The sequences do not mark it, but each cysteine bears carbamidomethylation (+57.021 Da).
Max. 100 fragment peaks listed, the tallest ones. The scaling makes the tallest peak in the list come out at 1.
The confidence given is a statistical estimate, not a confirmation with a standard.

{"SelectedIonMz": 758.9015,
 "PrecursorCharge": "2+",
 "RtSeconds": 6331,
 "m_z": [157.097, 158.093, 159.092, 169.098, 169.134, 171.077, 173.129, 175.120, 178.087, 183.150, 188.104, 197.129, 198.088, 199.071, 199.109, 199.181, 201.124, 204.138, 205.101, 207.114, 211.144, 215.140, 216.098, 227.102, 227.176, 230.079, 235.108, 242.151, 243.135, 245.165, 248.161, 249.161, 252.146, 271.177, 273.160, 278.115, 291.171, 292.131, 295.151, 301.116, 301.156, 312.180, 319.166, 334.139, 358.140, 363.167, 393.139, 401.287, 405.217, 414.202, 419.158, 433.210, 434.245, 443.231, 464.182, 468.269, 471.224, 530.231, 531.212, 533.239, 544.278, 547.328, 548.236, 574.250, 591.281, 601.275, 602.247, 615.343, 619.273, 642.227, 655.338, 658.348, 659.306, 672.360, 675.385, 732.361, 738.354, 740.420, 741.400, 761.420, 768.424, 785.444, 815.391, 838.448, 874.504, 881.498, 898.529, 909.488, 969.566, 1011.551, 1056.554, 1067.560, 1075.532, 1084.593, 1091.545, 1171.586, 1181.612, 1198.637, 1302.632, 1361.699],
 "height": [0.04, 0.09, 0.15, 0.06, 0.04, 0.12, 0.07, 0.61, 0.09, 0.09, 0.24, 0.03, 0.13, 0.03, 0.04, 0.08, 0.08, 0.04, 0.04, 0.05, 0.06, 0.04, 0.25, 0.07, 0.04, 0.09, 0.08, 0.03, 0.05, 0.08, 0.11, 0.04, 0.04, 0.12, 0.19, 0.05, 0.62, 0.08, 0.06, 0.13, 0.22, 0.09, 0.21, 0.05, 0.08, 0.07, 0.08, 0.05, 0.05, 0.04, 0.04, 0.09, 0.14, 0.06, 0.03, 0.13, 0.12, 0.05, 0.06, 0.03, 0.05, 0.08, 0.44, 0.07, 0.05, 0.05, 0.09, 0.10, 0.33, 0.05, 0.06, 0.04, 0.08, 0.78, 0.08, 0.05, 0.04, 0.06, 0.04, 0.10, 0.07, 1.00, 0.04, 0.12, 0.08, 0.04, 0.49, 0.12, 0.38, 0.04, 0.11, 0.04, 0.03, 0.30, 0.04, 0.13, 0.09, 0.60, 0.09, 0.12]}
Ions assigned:
175.120,y1
312.180,y2
468.269,y4
615.343,y5
672.360,y6
785.444,y7
898.529,y8
969.566,y9
1084.593,y10
1198.637,y11
1361.699,y12
319.166,b2
433.210,b3
548.236,b4
619.273,b5
732.361,b6
158.093,y1-17
295.151,y2-17
655.338,y6-17
768.424,y7-17
881.498,y8-17
1067.560,y10-17
1181.612,y11-17
301.156,b2-18
530.231,b4-18
531.212,b4-17
602.247,b5-17
291.171,a2
405.217,a3
591.281,a5
157.097,int. GV
199.181,int. II-28
227.176,int. II
230.079,int. ND
278.115,int. YN
301.116,int. NDA
393.139,int. YND
414.202,int. NDAI
464.182,int. YNDA
Ranked matches:
1) (ac)-LYNDAIIGFGVHR [0.75]

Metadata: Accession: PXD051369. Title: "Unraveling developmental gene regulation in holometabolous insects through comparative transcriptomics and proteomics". Taxonomy: Bombyx mori. Sample conditions: material: whole animal; time: pupa, day 3 post-pupation; stage: pupa. Proteins were proteolysed with trypsin. Mass spectrometer: Orbitrap Exploris 480. Fragmentation method: HCD.